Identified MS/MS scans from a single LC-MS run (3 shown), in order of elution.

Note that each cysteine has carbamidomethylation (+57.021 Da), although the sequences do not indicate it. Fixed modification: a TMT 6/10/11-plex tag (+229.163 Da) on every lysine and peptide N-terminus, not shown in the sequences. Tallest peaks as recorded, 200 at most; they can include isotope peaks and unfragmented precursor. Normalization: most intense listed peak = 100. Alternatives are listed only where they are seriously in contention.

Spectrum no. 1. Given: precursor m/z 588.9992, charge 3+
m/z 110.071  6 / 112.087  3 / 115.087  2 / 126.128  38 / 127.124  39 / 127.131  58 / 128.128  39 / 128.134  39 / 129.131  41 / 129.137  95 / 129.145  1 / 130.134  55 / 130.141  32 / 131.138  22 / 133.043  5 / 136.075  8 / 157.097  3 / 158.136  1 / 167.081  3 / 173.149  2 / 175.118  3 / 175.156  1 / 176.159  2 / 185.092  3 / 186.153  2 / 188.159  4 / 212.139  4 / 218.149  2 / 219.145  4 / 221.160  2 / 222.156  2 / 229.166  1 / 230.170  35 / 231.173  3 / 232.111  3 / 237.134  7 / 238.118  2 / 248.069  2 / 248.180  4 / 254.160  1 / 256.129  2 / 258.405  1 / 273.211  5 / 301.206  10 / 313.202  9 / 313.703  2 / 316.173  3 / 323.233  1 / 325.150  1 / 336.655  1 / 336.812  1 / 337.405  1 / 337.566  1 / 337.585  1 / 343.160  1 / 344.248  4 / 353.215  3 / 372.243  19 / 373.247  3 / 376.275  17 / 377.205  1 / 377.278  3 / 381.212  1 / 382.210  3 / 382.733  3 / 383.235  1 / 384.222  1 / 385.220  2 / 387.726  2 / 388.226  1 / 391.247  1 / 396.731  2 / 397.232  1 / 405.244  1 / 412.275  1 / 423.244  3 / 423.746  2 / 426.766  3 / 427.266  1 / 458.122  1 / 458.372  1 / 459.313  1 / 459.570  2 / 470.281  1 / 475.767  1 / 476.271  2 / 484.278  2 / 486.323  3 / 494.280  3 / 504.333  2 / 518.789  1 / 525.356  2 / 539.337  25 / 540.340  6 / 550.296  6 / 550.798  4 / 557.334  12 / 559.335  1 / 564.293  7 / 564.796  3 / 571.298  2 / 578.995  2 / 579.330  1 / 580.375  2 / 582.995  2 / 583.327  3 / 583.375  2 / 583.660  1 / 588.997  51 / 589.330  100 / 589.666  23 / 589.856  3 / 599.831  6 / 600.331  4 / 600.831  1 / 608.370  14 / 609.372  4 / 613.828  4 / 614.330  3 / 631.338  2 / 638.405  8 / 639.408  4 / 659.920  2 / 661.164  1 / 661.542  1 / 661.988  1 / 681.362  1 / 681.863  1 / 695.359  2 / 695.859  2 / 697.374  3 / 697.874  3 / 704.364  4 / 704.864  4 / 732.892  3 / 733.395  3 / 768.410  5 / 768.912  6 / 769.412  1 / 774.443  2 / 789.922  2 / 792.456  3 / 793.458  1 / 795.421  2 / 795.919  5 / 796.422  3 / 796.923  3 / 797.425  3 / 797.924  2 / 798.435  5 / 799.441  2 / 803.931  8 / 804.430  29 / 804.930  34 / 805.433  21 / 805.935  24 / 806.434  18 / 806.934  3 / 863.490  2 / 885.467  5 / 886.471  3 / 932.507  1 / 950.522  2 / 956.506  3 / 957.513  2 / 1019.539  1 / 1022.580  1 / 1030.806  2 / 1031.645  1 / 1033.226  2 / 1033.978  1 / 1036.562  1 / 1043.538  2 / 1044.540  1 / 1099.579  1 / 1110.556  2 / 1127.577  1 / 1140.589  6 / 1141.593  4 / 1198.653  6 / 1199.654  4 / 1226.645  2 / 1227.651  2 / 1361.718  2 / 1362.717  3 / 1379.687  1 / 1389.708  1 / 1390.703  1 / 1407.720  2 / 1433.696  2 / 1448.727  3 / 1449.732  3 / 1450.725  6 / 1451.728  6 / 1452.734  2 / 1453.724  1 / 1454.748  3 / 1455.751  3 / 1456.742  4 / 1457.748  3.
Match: AAPRPSASCVYK
Certainty: 99%
Bonds covered: 10 of 11
Stretches of unproven order: P3-R4
Peak annotations:
| m/z | ion |
|---|---|
| 589.330 | p+++ M+1 |
| 129.137 | reporter ion |
| 127.131 | reporter ion |
| 130.134 | reporter ion |
| 588.997 | p+++ |
| 129.131 | reporter ion |
| 128.128 | reporter ion |
| 127.124 | reporter ion |
| 128.134 | reporter ion |
| 126.128 | reporter ion |
| 230.170 | whole tag |
| 130.141 | reporter ion |
| 539.337 | y2 |
| 589.666 | p+++ M+2 |
| 131.138 | reporter ion |
| 372.243 | b2 |
| 376.275 | y1 |
| 608.370 | b4-NH3 |
| 301.206 | b1 |
| 313.202 | b4++ |
| 638.405 | y3 |
| 136.075 | imm. Y |
| 564.293 | b9++ |
| 540.340 | y2 M+1 |
| 1140.589 | y8 |
| 1198.653 | a10 |
| 885.467 | y5 |
| 798.435 | y4 |
| 133.043 | imm. C(cam) |
| 273.211 | a1 |
| 1141.593 | y8 M+1 |
| 1199.654 | a10 M+1 |
| 609.372 | b4-NH3 M+1 |
| 613.828 | b10++ |
| 344.248 | a2 |
| 639.408 | y3 M+1 |
| 886.471 | y5 M+1 |
| 732.892 | y11++ |
| 564.796 | b9++ M+1 |
| 614.330 | b10++ M+1 |
| 373.247 | b2 M+1 |
| 231.173 | whole tag M+1 |
| 583.327 | p-NH3+++ |
| 956.506 | y6 |
| 792.456 | b6-NH3 |
| 733.395 | y11++ M+1 |
| 353.215 | b5-NH3++ |
| 697.374 | y10++ |
| 1362.717 | a11 M+1 |
| 112.087 | imm. R-NH3 |
| 697.874 | y10++ M+1 |
| 377.278 | y1 M+1 |
| 238.118 | internal-PSA-H2O |
| 1361.718 | a11 |
| 695.359 | b11++ |
| 313.703 | b4++ M+1 |
| 950.522 | b8-NH3 |
| 957.513 | y6 M+1 |
| 695.859 | b11++ M+1 |
| 799.441 | y4 M+1 |
| 1043.538 | y7 |
| 484.278 | b8++ |
| 863.490 | b7-NH3 |
| 256.129 | internal-PSA |
| 582.995 | p-H2O+++ |
| 396.731 | b6-NH3++ |
| 1227.651 | b10 M+1 |
| 1226.645 | b10 |
| 1110.556 | b9-NH3 |
| 343.160 | internal-PSAS |
| 1099.579 | a9 |
| 1389.708 | b11 |
| 405.244 | b6++ |
| 793.458 | b6-NH3 M+1 |
| 1390.703 | b11 M+1 |
| 129.145 | reporter ion |
| 397.232 | b6-NH3++ M+1 |
| 475.767 | b8-NH3++ |
| 583.660 | p-NH3+++ M+1 |
| 1044.540 | y7 M+1 |
| 1127.577 | b9 |

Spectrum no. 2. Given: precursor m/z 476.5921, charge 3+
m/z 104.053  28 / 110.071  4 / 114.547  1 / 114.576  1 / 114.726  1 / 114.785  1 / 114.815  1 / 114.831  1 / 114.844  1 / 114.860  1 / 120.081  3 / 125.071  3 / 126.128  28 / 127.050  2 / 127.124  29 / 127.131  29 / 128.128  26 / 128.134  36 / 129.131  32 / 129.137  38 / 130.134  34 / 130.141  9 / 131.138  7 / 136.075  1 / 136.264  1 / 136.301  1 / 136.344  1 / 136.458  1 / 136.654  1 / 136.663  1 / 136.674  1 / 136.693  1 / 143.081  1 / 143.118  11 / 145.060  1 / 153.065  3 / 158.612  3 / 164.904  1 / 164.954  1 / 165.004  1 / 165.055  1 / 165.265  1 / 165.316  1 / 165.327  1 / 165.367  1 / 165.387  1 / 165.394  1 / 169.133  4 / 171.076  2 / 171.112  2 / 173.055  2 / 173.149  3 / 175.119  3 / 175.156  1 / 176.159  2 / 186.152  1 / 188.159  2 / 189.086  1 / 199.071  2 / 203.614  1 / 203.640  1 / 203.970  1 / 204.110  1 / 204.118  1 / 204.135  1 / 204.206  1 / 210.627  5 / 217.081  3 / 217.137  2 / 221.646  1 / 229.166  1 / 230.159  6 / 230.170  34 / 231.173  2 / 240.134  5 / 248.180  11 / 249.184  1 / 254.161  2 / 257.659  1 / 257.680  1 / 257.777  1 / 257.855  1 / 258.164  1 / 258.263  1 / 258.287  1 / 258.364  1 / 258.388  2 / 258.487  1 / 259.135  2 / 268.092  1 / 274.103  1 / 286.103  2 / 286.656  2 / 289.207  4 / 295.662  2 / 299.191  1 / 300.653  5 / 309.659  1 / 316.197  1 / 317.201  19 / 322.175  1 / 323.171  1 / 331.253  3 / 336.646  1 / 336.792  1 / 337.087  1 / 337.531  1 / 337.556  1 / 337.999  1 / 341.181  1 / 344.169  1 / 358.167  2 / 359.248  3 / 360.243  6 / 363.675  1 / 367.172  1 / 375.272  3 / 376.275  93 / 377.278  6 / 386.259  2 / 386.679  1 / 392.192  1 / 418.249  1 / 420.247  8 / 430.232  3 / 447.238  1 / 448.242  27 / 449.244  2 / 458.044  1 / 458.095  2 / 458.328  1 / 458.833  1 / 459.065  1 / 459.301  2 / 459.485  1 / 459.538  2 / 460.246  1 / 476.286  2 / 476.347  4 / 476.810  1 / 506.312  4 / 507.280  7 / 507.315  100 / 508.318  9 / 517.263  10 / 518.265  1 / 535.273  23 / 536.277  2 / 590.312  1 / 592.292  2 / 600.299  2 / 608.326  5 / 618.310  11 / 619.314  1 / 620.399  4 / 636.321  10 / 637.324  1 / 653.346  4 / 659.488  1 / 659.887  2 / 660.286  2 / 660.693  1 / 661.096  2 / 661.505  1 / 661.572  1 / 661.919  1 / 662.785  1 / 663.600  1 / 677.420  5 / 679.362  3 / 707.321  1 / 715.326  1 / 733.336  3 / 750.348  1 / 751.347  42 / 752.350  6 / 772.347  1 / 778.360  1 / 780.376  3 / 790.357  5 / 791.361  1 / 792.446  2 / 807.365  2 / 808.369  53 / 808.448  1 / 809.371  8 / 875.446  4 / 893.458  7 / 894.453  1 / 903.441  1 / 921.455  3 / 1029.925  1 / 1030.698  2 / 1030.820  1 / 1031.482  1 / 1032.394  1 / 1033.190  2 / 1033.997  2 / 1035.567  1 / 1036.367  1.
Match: SMSTDGLMK
Certainty: 99%
Bonds covered: 8 of 8
Stretches of unproven order: none
Peak annotations:
| m/z | ion |
|---|---|
| 507.315 | y2 |
| 376.275 | y1 |
| 808.369 | b6 |
| 751.347 | b5 |
| 129.137 | reporter ion |
| 128.134 | reporter ion |
| 130.134 | reporter ion |
| 230.170 | whole tag |
| 129.131 | reporter ion |
| 127.124 | reporter ion |
| 127.131 | reporter ion |
| 126.128 | reporter ion |
| 104.053 | imm. M |
| 448.242 | b2 |
| 128.128 | reporter ion |
| 535.273 | b3 |
| 317.201 | b1 |
| 143.118 | internal-GL-CO |
| 618.310 | b4-H2O |
| 517.263 | b3-H2O |
| 636.321 | b4 |
| 508.318 | y2 M+1 |
| 130.141 | reporter ion |
| 809.371 | b6 M+1 |
| 420.247 | a2 |
| 131.138 | reporter ion |
| 893.458 | a7 |
| 507.280 | a3 |
| 377.278 | y1 M+1 |
| 752.350 | b5 M+1 |
| 677.420 | y4 |
| 790.357 | b6-H2O |
| 608.326 | a4 |
| 620.399 | y3 |
| 289.207 | a1 |
| 921.455 | b7 |
| 217.081 | internal-TD |
| 359.248 | y1-NH3 |
| 430.232 | b2-H2O |
| 780.376 | a6 |
| 733.336 | b5-H2O |
| 171.076 | internal-ST-H2O |
| 254.161 | y2++ |
| 199.071 | internal-TD-H2O |
| 449.244 | b2 M+1 |
| 173.055 | internal-DG |
| 536.277 | b3 M+1 |
| 171.112 | internal-GL |
| 231.173 | whole tag M+1 |
| 792.446 | y5 |
| 274.103 | internal-TDG |
| 145.060 | internal-DG-CO |
| 518.265 | b3-H2O M+1 |
| 619.314 | b4-H2O M+1 |
| 637.324 | b4 M+1 |
| 903.441 | b7-H2O |
| 791.361 | b6-H2O M+1 |
| 189.086 | internal-ST |

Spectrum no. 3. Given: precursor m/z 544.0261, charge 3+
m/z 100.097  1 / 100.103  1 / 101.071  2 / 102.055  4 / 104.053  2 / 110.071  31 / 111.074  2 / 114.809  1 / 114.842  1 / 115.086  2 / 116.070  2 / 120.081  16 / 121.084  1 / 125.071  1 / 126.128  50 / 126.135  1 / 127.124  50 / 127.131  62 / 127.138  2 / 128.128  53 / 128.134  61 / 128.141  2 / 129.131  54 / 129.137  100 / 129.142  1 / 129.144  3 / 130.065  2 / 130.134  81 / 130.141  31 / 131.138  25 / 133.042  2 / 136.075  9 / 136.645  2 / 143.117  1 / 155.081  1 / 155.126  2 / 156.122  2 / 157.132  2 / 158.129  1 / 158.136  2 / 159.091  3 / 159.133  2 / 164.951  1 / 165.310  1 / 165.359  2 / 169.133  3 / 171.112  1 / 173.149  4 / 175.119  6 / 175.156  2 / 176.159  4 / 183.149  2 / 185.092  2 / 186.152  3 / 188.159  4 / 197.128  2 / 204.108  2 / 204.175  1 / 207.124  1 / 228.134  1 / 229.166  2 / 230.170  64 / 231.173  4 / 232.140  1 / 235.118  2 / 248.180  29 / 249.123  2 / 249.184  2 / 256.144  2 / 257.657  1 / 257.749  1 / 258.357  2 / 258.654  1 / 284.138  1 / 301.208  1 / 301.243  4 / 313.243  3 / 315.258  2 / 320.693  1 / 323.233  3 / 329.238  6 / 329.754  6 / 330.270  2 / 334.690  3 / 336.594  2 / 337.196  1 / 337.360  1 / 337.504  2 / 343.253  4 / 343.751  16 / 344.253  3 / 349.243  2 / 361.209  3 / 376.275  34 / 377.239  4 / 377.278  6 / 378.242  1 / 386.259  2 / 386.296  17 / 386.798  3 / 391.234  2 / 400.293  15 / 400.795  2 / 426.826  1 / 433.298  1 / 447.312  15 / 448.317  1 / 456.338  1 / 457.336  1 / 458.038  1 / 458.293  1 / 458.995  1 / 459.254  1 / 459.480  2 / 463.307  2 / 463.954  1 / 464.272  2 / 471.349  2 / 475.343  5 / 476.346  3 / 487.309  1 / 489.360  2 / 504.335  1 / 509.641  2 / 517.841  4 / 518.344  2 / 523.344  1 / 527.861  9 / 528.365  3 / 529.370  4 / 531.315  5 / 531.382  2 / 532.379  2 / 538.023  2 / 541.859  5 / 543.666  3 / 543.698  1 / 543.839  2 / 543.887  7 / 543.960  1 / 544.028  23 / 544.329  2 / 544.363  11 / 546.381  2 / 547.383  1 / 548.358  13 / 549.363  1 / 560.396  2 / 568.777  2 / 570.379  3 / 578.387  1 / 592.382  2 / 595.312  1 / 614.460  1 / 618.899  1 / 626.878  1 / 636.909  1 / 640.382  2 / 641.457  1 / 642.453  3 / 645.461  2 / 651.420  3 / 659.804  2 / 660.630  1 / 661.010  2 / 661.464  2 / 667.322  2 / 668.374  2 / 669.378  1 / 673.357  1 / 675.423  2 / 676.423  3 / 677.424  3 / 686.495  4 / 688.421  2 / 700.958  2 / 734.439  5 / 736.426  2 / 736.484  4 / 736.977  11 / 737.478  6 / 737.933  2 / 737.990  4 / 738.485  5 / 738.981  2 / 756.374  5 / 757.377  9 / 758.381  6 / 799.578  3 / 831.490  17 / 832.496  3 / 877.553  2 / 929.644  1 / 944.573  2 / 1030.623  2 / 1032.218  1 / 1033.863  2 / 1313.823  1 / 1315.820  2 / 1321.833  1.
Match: VKLPWTAK
Certainty: 99%
Bonds covered: 7 of 7
Stretches of unproven order: none
Peak annotations:
| m/z | ion |
|---|---|
| 129.137 | reporter ion |
| 130.134 | reporter ion |
| 230.170 | whole tag |
| 127.131 | reporter ion |
| 128.134 | reporter ion |
| 129.131 | reporter ion |
| 128.128 | reporter ion |
| 126.128 | reporter ion |
| 127.124 | reporter ion |
| 376.275 | y1 |
| 130.141 | reporter ion |
| 131.138 | reporter ion |
| 544.028 | p+++ |
| 831.490 | y5 |
| 343.751 | b2++ |
| 447.312 | y2 |
| 400.293 | b3++ |
| 548.358 | y3 |
| 544.363 | p+++ M+1 |
| 377.278 | y1 M+1 |
| 329.238 | b1 |
| 734.439 | y4 |
| 541.859 | b5++ |
| 301.243 | a1 |
| 231.173 | whole tag M+1 |
| 686.495 | b2 |
| 159.091 | imm. W |
| 344.253 | b2++ M+1 |
| 832.496 | y5 M+1 |
| 129.144 | reporter ion |
| 651.420 | y7++ |
| 799.578 | b3 |
| 944.573 | y6 |
| 592.382 | b6++ |
| 128.141 | reporter ion |
| 538.023 | p-H2O+++ |
| 127.138 | reporter ion |
| 400.795 | b3++ M+1 |
| 126.135 | reporter ion |
| 549.363 | y3 M+1 |
| 129.142 | reporter ion |
| 448.317 | y2 M+1 |
| 618.899 | b7-H2O++ |

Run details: This one is from Mus musculus. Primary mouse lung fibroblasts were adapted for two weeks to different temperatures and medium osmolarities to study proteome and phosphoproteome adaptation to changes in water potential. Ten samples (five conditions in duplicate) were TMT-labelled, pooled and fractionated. Conditions of this sample: material: primary lung fibroblasts; tmt channels: control, hypoosmotic, hyperosmotic, low temperature, high temperature (duplicates) mixed in one run. Digestion protease: trypsin. Acquisition: HCD on Q Exactive.